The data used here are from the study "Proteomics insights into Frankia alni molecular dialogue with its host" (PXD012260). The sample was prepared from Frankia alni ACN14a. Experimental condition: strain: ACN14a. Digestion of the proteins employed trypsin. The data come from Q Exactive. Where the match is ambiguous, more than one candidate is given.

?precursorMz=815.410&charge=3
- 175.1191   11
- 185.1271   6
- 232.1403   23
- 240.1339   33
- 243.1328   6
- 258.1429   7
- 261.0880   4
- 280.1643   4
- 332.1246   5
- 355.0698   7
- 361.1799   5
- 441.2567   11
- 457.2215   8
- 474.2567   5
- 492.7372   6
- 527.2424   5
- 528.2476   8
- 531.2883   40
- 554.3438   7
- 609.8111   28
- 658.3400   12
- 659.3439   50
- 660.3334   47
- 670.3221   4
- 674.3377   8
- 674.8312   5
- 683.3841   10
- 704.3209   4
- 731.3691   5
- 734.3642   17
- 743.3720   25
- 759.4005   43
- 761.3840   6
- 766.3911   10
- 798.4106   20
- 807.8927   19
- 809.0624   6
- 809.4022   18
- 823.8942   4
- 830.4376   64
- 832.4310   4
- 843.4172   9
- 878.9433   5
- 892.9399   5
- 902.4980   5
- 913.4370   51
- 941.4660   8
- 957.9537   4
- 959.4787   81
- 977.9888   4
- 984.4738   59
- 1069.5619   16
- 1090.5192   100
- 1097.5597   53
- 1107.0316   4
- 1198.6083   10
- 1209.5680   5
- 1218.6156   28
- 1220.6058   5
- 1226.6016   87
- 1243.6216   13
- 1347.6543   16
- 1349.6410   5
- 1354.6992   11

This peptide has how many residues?
A total of 22 residues.

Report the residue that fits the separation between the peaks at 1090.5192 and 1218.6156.
The residue mass of lysine (K) is 128.0950, which matches the gap of 128.0964.

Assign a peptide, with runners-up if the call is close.
1. RQGVLEDDALEKMEAVEGLEGR | almost certain

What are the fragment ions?
y1 175.1191
y2 232.1403
y3 361.1799
y5 531.2883
y6 660.3334
y7 759.4005
y8 830.4376
y9 959.4787
y10 1090.5192
y11 1218.6156
y11^2+ 609.8111
y12 1347.6543
y12^2+ 674.3377
y14^2+ 766.3911
b4 441.2567
b5 554.3438
b6 683.3841
b7 798.4106
b8 913.4370
b8^2+ 457.2215
b9 984.4738
b9^2+ 492.7372
b10 1097.5597
b11 1226.6016
b12 1354.6992
b13^2+ 743.3720
b14^2+ 807.8927
b15^2+ 843.4172
b16^2+ 892.9399
b20^2+ 1107.0316
y9-H2O 941.4660
b11-NH3 1209.5680
b13-H2O^2+ 734.3642
a10 1069.5619
a11 1198.6083
prec-H2O^3+ 809.4022
AL internal 185.1271
EK-H2O internal 240.1339
LE internal 243.1328
EK internal 258.1429
ME internal 261.0880
MEA internal 332.1246

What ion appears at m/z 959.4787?
For m/z 959.4787, the assignment is y9: the last 9 residues (EAVEGLEGR), charge 1+.